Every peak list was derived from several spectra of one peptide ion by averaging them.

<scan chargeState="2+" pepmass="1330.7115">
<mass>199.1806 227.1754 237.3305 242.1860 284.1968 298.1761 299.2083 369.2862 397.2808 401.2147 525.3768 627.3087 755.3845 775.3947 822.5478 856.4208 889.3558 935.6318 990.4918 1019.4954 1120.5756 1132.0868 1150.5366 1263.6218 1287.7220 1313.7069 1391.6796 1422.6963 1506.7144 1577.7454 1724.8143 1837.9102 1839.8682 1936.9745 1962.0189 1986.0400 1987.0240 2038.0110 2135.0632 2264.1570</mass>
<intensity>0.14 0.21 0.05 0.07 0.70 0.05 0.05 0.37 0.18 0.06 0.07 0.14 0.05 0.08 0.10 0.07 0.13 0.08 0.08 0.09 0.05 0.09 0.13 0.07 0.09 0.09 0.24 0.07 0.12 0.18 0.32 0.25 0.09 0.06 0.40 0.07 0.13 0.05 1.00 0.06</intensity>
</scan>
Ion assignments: y7 755.3845; y9 +YT 1019.4954; y10 +M 1150.5366; y11 +I 1263.6218; y20 2264.1570; b2 +IL 227.1754; b3 +G 284.1968; b4 +L 397.2808; b5 +K 525.3768; b8 +PTV 822.5478; b9 +I 935.6318; a2 199.1806; a4 369.2862; int(PTV) 298.1761; int(GLK) 299.2083
Best hit: ILGLKPTVIFADQ(deam)IMYTGFAYAAR, 0.90
Modifications: deamidation on Q13
Calculated mass: 2659.4084 Da

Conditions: The sample originates from Escherichia coli. Fragmented by HCD.